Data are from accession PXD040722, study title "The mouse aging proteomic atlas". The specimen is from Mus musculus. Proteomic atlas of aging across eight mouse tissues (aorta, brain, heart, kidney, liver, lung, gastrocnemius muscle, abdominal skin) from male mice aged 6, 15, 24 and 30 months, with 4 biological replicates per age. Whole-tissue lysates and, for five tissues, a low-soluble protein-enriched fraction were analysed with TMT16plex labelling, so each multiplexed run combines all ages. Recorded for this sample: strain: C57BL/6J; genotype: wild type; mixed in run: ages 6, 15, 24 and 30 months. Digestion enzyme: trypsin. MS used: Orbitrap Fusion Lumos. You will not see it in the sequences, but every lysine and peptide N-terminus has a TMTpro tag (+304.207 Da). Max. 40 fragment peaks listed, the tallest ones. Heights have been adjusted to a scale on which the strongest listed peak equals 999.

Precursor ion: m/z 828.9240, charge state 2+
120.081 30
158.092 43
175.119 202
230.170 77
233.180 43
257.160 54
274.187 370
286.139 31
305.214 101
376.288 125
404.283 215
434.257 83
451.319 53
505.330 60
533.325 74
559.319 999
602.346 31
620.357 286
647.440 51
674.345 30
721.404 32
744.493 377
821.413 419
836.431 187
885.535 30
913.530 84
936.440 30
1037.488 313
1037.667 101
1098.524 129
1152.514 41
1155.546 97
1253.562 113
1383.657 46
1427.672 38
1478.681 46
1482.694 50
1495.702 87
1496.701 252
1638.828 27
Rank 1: VTDTDFDGVEVR
ID confidence: 99%
Next best: -
Molecular formula: C65[13C]7H114N16[15N]2O26 | Calculated mass: 1655.8327 Da | Mass error: +0.4 ppm | Bond coverage: 10 of 11 | Protein match: Neutral cholesterol ester hydrolase 1 (Nceh1, Q8BLF1) | Species: Mus musculus | Neutral mass: 1655.833 Da
Assignments: 175.119 [y1]; 274.187 [y2]; 559.319 [y5]; 674.345 [y6]; 821.413 [y7]; 936.440 [y8]; 1037.488 [y9]; 1152.514 [y10]; 1253.562 [y11]; 404.283 [b1]; 505.330 [b2]; 620.357 [b3]; 721.404 [b4]; 836.431 [b5]; 1098.524 [b7]; 1155.546 [b8]; 1383.657 [b10]; 158.092 [y1-NH3]; 257.160 [y2-NH3]; 602.346 [b3-H2O]; 376.288 [a1]; 286.139 [internal GVE]; 120.081 [imm(F)]; 305.214 [tag ion]